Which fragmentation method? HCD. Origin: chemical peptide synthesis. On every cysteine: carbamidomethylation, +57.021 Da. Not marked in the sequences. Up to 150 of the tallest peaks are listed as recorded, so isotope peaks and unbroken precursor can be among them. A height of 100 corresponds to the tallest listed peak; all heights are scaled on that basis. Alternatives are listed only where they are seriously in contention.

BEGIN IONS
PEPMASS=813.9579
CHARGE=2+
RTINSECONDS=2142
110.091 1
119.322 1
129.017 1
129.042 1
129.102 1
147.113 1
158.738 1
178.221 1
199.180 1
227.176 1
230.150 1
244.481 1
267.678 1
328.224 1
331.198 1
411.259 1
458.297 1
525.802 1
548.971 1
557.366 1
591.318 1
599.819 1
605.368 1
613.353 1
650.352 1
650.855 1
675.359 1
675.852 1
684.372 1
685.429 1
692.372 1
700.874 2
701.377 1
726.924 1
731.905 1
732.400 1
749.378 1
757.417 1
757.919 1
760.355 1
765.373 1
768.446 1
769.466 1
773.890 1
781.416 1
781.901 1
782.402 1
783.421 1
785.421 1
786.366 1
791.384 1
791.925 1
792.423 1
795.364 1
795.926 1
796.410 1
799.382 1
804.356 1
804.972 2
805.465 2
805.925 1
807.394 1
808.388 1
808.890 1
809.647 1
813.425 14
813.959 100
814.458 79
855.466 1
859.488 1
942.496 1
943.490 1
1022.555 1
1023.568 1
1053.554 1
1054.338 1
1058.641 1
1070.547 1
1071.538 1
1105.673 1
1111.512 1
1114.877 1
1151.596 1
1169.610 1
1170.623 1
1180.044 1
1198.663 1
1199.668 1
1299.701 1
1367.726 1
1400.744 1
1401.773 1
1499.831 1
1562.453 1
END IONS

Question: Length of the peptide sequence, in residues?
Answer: 14 residues long.

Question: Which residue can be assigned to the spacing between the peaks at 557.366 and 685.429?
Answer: A difference of 128.063 is observed; it matches glutamine (Q), residue mass 128.059.

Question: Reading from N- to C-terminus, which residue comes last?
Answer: Lysine, i.e. K.

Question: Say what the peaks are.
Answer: {"147.113": "y(1)", "458.297": "y(4)", "605.368": "y(5)", "855.466": "y(7)", "942.496": "y(8)", "1070.547": "y(9)", "1198.663": "y(10)", "599.819": "y(10)^2+", "1299.701": "y(11)", "650.352": "y(11)^2+", "1400.744": "y(12)", "700.874": "y(12)^2+", "757.417": "y(13)^2+", "227.176": "b(2)", "328.224": "b(3)", "557.366": "b(5)", "685.429": "b(6)", "859.488": "b(8)", "1022.555": "b(9)", "1169.610": "b(10)", "1367.726": "b(12)", "684.372": "b(12)^2+", "129.102": "y(1)-H2O", "591.318": "y(10)-NH3^2+", "692.372": "y(12)-NH3^2+", "411.259": "b(4)-H2O", "1151.596": "b(10)-H2O", "675.359": "b(12)-H2O^2+", "675.852": "b(12)-NH3^2+", "731.905": "b(13)-H2O^2+", "199.180": "a(2)", "813.959": "p^2+", "230.150": "internal-TK", "331.198": "internal-TTK", "650.855": "y(11)^2+ isotope", "701.377": "y(12)^2+ isotope", "757.919": "y(13)^2+ isotope", "814.458": "p^2+ isotope", "1170.623": "b(10) isotope", "1199.668": "y(10) isotope"}

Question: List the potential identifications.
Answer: ILTTKQSSYFPTLK (confidence 99%)

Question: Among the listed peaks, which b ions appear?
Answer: b2, b3, b5, b6, b8, b9, b10 and b12.

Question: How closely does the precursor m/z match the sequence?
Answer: Calculation gives m/z 813.9587, hence an error of -1.0 ppm.

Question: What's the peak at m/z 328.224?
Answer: m/z 328.224 is labelled b(3), which refers to the first 3 residues (ILT), charge 1+.

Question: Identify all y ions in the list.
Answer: y1, y4, y5, y7, y8, y9, y10, y11, y12 and y13.